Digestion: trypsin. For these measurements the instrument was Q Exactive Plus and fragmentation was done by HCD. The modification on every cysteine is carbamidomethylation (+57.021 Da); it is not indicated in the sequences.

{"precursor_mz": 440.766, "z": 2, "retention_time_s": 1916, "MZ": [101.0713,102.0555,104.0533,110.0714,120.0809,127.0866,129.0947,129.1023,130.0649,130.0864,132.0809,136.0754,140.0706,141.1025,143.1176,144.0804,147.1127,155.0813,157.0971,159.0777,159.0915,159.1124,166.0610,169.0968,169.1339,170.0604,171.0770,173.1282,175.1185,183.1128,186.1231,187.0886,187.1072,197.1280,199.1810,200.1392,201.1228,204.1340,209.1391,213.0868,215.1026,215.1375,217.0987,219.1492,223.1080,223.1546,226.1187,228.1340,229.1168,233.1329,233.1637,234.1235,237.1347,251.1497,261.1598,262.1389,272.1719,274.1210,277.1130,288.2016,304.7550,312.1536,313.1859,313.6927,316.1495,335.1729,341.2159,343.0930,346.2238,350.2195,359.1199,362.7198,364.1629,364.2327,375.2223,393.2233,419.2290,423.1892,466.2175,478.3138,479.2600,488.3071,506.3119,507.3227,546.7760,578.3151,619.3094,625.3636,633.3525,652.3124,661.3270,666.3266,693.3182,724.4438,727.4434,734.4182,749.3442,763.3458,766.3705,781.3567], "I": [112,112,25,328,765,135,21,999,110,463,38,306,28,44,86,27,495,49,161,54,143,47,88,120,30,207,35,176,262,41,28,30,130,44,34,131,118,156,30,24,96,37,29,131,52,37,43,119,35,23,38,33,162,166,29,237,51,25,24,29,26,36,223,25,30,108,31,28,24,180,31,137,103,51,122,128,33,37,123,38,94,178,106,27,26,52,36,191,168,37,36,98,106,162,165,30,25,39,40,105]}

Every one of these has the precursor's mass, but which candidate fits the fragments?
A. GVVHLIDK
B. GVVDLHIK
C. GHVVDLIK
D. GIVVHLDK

Candidate A. Matched b and y ions per candidate: 11 for A, 7 for B, 4 for C and 5 for D.

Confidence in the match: 0.99
Marked peaks: 110.0714 -> imm(H), 129.1023 -> a2, 130.0864 -> y1-NH3, 147.1127 -> y1, 157.0971 -> b2, 262.1389 -> y2, 313.1859 -> y5(2+), 350.2195 -> VHL internal, 362.7198 -> y6(2+), 364.2327 -> HLI internal, 375.2223 -> y3, 393.2233 -> b4, 478.3138 -> a5, 479.2600 -> HLID internal, 488.3071 -> y4, 506.3119 -> b5, 625.3636 -> y5, 734.4182 -> b7